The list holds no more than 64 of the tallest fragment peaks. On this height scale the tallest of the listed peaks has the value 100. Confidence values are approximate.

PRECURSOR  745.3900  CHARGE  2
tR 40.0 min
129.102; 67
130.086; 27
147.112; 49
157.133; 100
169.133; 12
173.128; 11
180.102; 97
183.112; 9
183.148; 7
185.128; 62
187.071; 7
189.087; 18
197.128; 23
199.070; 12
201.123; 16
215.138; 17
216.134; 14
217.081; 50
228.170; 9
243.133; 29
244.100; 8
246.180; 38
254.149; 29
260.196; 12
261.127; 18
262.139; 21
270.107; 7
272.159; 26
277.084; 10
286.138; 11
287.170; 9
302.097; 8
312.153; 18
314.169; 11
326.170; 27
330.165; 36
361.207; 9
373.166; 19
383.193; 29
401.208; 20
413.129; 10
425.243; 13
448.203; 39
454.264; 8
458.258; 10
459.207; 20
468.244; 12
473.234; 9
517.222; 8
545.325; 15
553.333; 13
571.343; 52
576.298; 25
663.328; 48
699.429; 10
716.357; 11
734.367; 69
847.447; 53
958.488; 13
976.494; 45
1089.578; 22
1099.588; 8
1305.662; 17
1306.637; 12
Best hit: ALSELEIASKGEDK
P(correct): 99%
Formula: C63H108N16O25; Calculated monoisotopic mass: 1488.7672 Da; Precursor error: -1.1 ppm; Share of listed intensity explained: 70%; Bonds covered: 12 of 13; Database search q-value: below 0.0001; Residues the ladder does not order: A1-L2
Identified fragments:
147.112 y1
262.139 y2
448.203 y4
576.298 y5
663.328 y6
734.367 y7
847.447 y8
976.494 y9
1089.578 y10
1305.662 y12
185.128 b2
272.159 b3
401.208 b4
1099.588 b11
129.102 y1-H2O
130.086 y1-NH3
373.166 y3-H2O
716.357 y7-H2O
958.488 y9-H2O
254.149 b3-H2O
383.193 b4-H2O
157.133 a2
173.128 int LS-CO
183.112 int LS-H2O
187.071 int GE
189.087 int SE-CO
199.070 int SE-H2O
201.123 int LS
215.138 int EL-CO
216.134 int SK
217.081 int SE
243.133 int EL
287.170 int ASK
302.097 int GED
312.153 int LSE-H2O
314.169 int EIA
330.165 int LSE
459.207 int SELE

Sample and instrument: The study covers Candida albicans and Proteus mirabilis HI4320. Sample conditions: strain: HI4320; medium: KBM cell culture medium; treatment: none (unconditioned medium); time: 5 h. The protein sample was treated with trypsin for digestion. The instrument in this experiment was Q Exactive HF.